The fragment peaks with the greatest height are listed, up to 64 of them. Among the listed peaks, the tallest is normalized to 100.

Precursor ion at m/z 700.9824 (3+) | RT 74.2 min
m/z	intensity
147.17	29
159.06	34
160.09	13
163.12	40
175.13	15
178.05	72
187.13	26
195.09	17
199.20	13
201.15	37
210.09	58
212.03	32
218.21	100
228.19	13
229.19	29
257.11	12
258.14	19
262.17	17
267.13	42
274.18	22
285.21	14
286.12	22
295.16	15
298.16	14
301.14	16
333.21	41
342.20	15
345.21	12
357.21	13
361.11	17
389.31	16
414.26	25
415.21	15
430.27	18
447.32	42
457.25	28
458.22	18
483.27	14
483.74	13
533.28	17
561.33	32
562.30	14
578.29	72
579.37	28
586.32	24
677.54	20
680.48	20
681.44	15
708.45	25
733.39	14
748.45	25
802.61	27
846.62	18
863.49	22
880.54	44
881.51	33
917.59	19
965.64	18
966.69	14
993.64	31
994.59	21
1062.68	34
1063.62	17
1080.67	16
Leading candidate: FFEHFGDLSSADAVMNN(+0.98)AK
P(correct): 0.95
Other contenders: nothing close
Modifications: deamidation on N17
Calculated mass: 2099.9259 Da
Matched intensity: 42%
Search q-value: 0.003
Neutral mass: 2099.925 Da
Ion assignments: y1 at 147.17; y2-NH3 at 201.15; y2 at 218.21; a2 at 267.13; b2 at 295.16; y3 at 333.21; y4-NH3 at 430.27; y4 at 447.32; a4 at 533.28; b4 at 561.33; b4 isotope at 562.30; y5 at 578.29; y5 isotope at 579.37; b12++ or y6 at 677.54; b5 at 708.45; y7 at 748.45; y8 at 863.49; b7 at 880.54; b8 at 993.64; b8 isotope at 994.59; b9 at 1080.67

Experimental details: Protease for the digest: trypsin. How were the ions fragmented? By HCD. Fragment tolerance: 0.5 m/z.